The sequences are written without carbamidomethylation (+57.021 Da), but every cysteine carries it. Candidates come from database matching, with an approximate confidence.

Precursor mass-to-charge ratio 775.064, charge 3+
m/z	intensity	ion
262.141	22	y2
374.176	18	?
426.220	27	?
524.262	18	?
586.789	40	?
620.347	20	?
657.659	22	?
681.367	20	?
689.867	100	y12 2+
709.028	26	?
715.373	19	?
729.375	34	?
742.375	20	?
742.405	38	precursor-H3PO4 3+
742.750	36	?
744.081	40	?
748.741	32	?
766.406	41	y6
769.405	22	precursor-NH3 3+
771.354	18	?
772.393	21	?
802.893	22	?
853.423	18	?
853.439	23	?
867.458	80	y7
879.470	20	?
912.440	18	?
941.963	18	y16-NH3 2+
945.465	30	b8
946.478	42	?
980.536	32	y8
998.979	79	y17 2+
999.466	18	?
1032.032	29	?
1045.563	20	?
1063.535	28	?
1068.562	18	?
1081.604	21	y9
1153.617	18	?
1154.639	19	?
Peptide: VVKPKS(ph)PEPEATLTFPFLDK [probable, 90%]
Chemical formula: C106H168N23O33P
Monoisotopic mass: 2322.1913 Da
Explained intensity: 41%
Bond coverage: 7 of 19
Protein match: LIM and calponin homology domains-containing protein 1 (LIMCH1, Q9UPQ0)
Observed mass: 2322.170 Da
Order not shown by the fragments: V1-K3, P4-E8, P9-A11, F15-L18, D19-K20

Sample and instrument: The sample was obtained from Homo sapiens. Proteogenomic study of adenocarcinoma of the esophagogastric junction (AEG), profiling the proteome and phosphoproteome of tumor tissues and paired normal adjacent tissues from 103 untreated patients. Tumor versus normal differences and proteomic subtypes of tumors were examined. The proteins underwent trypsin digestion. Instrument used: autoflex.